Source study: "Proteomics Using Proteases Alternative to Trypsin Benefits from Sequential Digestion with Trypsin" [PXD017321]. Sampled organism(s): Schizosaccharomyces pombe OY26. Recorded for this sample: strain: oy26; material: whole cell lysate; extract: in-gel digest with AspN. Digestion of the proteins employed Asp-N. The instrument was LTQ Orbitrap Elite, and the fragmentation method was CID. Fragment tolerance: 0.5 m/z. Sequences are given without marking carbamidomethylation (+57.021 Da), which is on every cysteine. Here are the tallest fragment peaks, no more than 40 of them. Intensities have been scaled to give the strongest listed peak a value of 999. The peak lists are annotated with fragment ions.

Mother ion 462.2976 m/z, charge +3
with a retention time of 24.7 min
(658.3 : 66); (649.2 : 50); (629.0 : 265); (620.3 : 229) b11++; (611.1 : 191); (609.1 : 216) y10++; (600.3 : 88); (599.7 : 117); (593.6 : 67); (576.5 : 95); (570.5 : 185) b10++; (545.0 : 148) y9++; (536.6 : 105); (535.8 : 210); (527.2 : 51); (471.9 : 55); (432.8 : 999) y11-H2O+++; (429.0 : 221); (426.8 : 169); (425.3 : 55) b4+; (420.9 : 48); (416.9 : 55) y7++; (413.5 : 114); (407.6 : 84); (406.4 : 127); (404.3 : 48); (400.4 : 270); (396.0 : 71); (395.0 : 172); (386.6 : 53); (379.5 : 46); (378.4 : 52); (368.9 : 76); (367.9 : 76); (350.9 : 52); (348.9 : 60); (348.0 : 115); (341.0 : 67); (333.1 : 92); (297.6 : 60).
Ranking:
1. APKKKWSKGKVK (prob. 99%)
Modifications: none | Elemental formula: C65H113N19O14 | Calculated monoisotopic mass: 1383.8714 Da | Error: -0.3 ppm | Backbone bonds with an ion: 6 of 11 | Neutral mass: 1383.871 Da | Order not shown by the fragments: A1-P2, W6-K10